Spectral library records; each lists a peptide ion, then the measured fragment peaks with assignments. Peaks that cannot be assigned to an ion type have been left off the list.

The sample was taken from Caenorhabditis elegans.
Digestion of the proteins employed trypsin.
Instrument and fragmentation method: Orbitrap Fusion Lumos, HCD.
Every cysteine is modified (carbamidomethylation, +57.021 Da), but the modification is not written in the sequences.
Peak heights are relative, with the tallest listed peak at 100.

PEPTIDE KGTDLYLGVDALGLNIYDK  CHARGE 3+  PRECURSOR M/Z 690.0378
129.102 8 y1-H2O
130.087 2 y1-NH3
136.076 10 Imm-Y
147.113 5 y1
157.097 5 int(GV)
159.077 3 int(GT)
171.114 4 int(LG)
187.072 4 int(DA)
187.108 2 int(VD-CO)
200.140 3 int(LN-CO)
215.104 5 int(VD)
228.135 7 int(LN)
249.162 4 int(LY-CO)
256.094 3 int(GTD-H2O)
262.141 11 y2
272.125 14 int(GVD)
274.106 4 int(GTD)
277.157 4 int(LY)
285.156 15 int(GLN)
357.179 3 int(DALG)
385.209 9 int(LGVD)
398.240 11 int(LGLN)
424.727 4 b8^2+
425.205 30 y3
474.263 4 b9^2+
515.285 10 b5
538.287 9 y4
652.335 19 y5
660.341 5 b6-H2O
678.346 27 b6
765.418 16 y6
791.431 30 b7
822.438 100 y7
848.452 54 b8
935.521 28 y8
947.519 13 b9
1006.566 9 y9
1062.548 34 b10
1121.584 14 y10
1133.584 45 b11
Reliability: 0.99

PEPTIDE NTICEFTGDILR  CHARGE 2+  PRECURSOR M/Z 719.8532
133.043 1 Imm-C(cam)
159.077 1 int(TG)
175.119 5 y1
188.103 12 a2
198.087 13 b2-H2O
199.071 1 b2-NH3
216.098 18 b2
262.087 1 int(CE-CO)
274.122 2 int(IC)
288.202 2 y2
290.081 5 int(CE)
301.188 1 a3
311.172 10 b3-H2O
312.156 2 b3-NH3
329.182 7 b3
401.288 12 y3
403.165 1 int(ICE)
437.151 2 int(CEF)
516.319 2 y4
546.764 3 y9-H2O^2+
547.258 1 y9-NH3^2+
555.768 3 y9^2+
573.337 13 y5
674.385 18 y6
803.446 2 y7-H2O
804.434 1 y7-NH3
821.454 33 y7
932.484 5 y8-H2O
950.496 38 y8
1092.520 4 y9-H2O
1093.506 5 y9-NH3
1110.529 100 y9
1223.612 27 y10
Reliability: 0.99

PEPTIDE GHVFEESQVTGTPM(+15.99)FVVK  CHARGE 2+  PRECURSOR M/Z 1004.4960
120.081 4 Imm-F
129.103 7 y1-H2O
167.094 9 a2
195.089 100 b2
276.147 8 b3-H2O
294.158 82 b3
345.253 7 y3
392.166 8 int(PM(+15.99)F)
441.229 15 b4
491.235 15 int(PM(+15.99)FV)
570.272 16 b5
590.308 11 int(PM(+15.99)FVV)
672.411 34 y6-CH4SO
699.316 15 b6
736.410 44 y6
786.347 12 b7
894.485 15 y8
896.388 9 b8-H2O
914.412 21 b8
931.531 23 y9-CH4SO
985.474 8 a9
995.521 20 y9
1013.469 26 b9
1030.600 11 y10-CH4SO
1096.517 8 b10-H2O
1245.690 17 y12-CH4SO
1254.576 12 b12-H2O
1272.581 19 b12
1309.674 11 y12
1438.738 15 y13
1503.785 16 y14-CH4SO
1714.848 11 y15
Reliability: 0.99

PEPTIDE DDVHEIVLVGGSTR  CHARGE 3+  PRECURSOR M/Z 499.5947
110.071 1 Imm-H
129.102 2 int(VG-CO)
157.097 1 int(VG)
175.118 5 y1
185.164 4 int(IV-CO)
213.159 3 int(IV)
230.118 2 y5-H2O^2+
237.136 2 int(VH)
259.141 2 y2-NH3
267.108 2 int(HE)
276.166 2 y2
288.658 3 y6^2+
346.174 2 y3-NH3
363.198 3 y3
420.220 14 y4
439.192 1 a4
459.231 2 y5-H2O
460.217 3 y5-NH3
467.189 7 b4
477.242 100 y5
568.235 4 a5
576.311 32 y6
596.232 29 b5
681.321 4 a6
689.395 9 y7
709.316 40 b6
780.393 4 a7
790.374 2 b7-H2O
808.384 52 b7
921.468 17 b8
Reliability: 0.99

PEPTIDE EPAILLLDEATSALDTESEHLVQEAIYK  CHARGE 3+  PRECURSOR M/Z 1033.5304
136.076 12 Imm-Y
169.098 14 int(PA)
227.175 23 int(IL)
282.181 30 int(PAI)
298.141 18 b3
310.179 44 y2
393.217 100 b4-H2O
506.300 69 b5-H2O
524.313 36 b5
619.389 23 b6-H2O
751.394 28 y6
850.465 39 y7
923.450 20 y16^2+
963.563 25 y8
1100.605 29 y9
1175.048 43 y21^2+
1231.603 41 y22^2+
1316.689 44 y11
1344.666 31 y24^2+
1661.820 50 y14
1774.916 34 y15
Reliability: 0.99

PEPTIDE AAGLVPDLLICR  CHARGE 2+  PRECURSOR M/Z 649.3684
143.082 2 b2
143.118 2 int(GL-CO)
171.113 2 int(GL)
175.119 3 y1
197.129 2 int(VP)
200.104 12 b3
213.087 2 int(PD)
242.151 4 int(AGL)
270.182 2 int(GLV)
285.193 19 a4
313.188 19 b4
326.172 2 int(PDL)
335.151 1 y2
341.220 4 int(AGLV)
367.237 4 int(GLVP)
384.263 7 a5
412.258 4 b5
439.259 2 int(PDLL)
443.747 7 y7^2+
448.236 2 y3
493.282 1 y8^2+
561.321 2 y4
674.405 19 y5
789.434 4 y6
869.467 2 y7-NH3
886.485 100 y7
985.553 16 y8
1098.644 1 y9
1155.654 3 y10
Reliability: 0.99